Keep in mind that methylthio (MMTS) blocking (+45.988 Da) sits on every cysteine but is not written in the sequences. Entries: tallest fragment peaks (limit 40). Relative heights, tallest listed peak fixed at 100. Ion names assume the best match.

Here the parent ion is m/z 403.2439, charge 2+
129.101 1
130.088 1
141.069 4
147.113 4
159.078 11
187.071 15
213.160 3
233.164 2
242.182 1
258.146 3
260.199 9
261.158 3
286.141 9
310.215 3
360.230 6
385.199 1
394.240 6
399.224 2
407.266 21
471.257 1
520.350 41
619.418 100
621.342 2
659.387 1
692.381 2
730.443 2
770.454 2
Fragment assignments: y1 +K at 147.113, y2 +L at 260.199, y3 +F at 407.266, y4 +I at 520.350, y5 +V at 619.418, y5^2+ at 310.215, b2 +GE at 187.071, b3 +V at 286.141, b4 +I at 399.224, y1-18 at 129.101, y1-17 at 130.088, y2-18 at 242.182, y6-18 at 730.443, a2 at 159.078, a3 at 258.146, p-18^2+ at 394.240, int VI at 213.160, int IF-28 at 233.164, int IF at 261.158, int VIF at 360.230
Suggested sequence: GEVIFLK - 99%
Molecular formula: C39H64N8O10; Precursor error: -1.6 ppm; Backbone bonds with an ion: 5 of 6; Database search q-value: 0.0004; From protein: Carbamoyl phosphate synthase arginine-specific large chain (Tb05.6E7.720, Q57U86); Location: 1790-1796; Taxon: Trypanosoma brucei; Measured neutral mass: 804.473 Da; Order not shown by the fragments: G1-E2

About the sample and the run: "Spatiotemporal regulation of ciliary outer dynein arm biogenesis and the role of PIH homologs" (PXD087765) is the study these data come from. The sample originates from Trypanosoma brucei. Recorded for this sample: genotype: PIH1D1 RNAi knockdown. Proteins were subjected to digestion with trypsin. Data were collected on TripleTOF 5600.